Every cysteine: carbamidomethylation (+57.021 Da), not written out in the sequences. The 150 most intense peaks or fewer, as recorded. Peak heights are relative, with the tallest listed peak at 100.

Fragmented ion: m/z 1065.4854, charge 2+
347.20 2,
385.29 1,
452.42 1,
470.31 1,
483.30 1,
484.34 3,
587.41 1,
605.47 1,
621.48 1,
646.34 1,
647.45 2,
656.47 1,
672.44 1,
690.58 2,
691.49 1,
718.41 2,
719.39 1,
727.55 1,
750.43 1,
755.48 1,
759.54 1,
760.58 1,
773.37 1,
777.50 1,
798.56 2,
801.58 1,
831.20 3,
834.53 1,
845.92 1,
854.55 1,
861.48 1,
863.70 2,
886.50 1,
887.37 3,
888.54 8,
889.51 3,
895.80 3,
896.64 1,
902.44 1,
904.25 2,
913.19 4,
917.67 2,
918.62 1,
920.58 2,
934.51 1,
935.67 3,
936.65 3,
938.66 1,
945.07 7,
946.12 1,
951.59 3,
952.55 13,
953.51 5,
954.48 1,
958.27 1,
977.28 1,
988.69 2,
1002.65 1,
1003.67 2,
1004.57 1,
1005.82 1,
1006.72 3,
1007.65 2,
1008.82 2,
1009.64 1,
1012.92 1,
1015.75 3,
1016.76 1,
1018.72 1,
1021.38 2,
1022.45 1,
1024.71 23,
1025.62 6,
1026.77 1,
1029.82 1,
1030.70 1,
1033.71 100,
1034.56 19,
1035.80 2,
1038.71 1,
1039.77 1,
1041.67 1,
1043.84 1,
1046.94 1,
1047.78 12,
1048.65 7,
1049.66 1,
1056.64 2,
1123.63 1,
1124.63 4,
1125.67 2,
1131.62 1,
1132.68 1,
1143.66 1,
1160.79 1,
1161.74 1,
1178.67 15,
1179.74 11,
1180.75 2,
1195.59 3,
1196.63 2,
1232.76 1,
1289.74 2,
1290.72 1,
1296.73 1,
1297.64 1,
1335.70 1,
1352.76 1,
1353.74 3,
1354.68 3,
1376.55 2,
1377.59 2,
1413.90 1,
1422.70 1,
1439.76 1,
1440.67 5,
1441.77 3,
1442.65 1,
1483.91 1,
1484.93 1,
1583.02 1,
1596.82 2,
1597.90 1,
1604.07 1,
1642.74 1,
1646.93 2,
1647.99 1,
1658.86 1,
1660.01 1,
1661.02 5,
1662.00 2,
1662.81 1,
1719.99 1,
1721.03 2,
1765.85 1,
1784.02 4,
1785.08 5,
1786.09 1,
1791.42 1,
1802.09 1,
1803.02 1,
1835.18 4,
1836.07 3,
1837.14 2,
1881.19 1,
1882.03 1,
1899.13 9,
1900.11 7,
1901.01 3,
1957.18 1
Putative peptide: LKVEGYSGTAGDSM[Oxidation]AYHN[Deamidated]GR - probable, 90%
Modifications: oxidation on M14 and deamidation on N18
Molecular formula: C89H136N26O33S
Precursor error: +3.7 ppm
Intensity explained: 30%
Species: Homo sapiens
Fragment assignments:
347.20 → y3
484.34 → y4
647.45 → y5
718.41 → y6
952.55 → y8
1124.63 → y10
1195.59 → y11
1353.74 → y13
1440.67 → y14
1661.02 → y16
831.20 → y16++
895.80 → y17++
945.07 → y18++
935.67 → b9
1006.72 → b10
1178.67 → b12
1646.93 → b16
1784.02 → b17
1899.13 → b18
1056.64 → prec-H2O++
719.39 → y6 M+1
953.51 → y8 M+1
1125.67 → y10 M+1
1179.74 → b12 M+1
1196.63 → y11 M+1
1354.68 → y13 M+1
1441.77 → y14 M+1
1647.99 → b16 M+1
1662.00 → y16 M+1
1785.08 → b17 M+1
1900.11 → b18 M+1

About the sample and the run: In terms of species, the sample is from Homo sapiens. Recorded for this sample: material: carotid atherosclerotic plaque tissue; clinical group: carotid atherosclerosis; method: SDS-PAGE in-gel tryptic digest, label-free LC-MS/MS; fraction: gel band 2. Proteolysis: trypsin. Frag. method: CID. Fragment m/z values are accurate only to about 0.5.